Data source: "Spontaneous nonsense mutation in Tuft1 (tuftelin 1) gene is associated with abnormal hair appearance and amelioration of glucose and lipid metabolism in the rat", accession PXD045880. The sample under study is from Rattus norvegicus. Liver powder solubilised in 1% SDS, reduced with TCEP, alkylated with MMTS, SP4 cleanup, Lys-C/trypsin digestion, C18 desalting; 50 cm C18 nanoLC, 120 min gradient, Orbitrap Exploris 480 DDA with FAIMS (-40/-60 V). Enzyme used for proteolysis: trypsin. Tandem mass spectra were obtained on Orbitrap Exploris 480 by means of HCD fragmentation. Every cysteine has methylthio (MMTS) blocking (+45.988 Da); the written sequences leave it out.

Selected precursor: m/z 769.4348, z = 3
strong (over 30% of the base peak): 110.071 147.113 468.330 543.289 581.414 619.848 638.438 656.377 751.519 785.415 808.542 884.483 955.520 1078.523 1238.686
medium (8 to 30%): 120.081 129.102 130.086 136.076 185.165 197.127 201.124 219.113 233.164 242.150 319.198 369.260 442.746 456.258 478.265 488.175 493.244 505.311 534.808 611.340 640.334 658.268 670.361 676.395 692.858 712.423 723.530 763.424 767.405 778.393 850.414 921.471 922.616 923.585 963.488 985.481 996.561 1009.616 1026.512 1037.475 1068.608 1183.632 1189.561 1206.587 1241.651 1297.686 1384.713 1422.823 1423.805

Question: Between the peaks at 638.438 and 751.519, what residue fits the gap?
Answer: With a residue mass of 113.084, leucine or isoleucine (L/I) matches the gap of 113.081.

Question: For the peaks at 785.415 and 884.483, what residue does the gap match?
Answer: Gap of 99.068 observed, consistent with residue mass 99.068 for valine (V).

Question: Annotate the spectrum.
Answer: {"147.11": "y1 +K", "319.20": "y3 +TA", "456.26": "y4 +H", "543.29": "y5 +S", "656.38": "y6 +I", "785.42": "y7 +E", "884.48": "y8 +V", "442.75": "y8^2", "955.52": "y9 +A", "478.27": "y9^2", "1068.61": "y10 +L", "534.81": "y10^2", "1183.63": "y11 +D", "1297.69": "y13 +GG", "1384.71": "y14 +S", "692.86": "y14^2", "778.39": "y16^2 +GN", "369.26": "b3 +RVI", "468.33": "b4 +V", "581.41": "b5 +I", "638.44": "b6 +G", "751.52": "b7 +I", "808.54": "b8 +G", "1009.62": "b10 +NS", "505.31": "b10^2", "1238.69": "b13 +GGD", "619.85": "b13^2", "676.40": "b14^2 +L", "1422.82": "b15 +A", "129.10": "y1-18", "130.09": "y1-17", "201.12": "y2-17", "767.41": "y7-18", "640.33": "y13-18^2", "120.08": "b2-17^2", "611.34": "b13-17^2", "723.53": "a7", "763.42": "p-18^3", "110.07": "imm H"}

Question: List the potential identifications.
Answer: RVIVIGIGNSGGDLAVEISHTAK (99%)

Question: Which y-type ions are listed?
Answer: y1, y3, y4, y5, y6, y7, y8, y9, y10, y11, y13, y14 and y16.

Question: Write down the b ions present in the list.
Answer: b3, b4, b5, b6, b7, b8, b10, b13, b14 and b15.

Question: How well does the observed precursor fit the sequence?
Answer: We calculate m/z 769.4324, so the error is +3.1 ppm.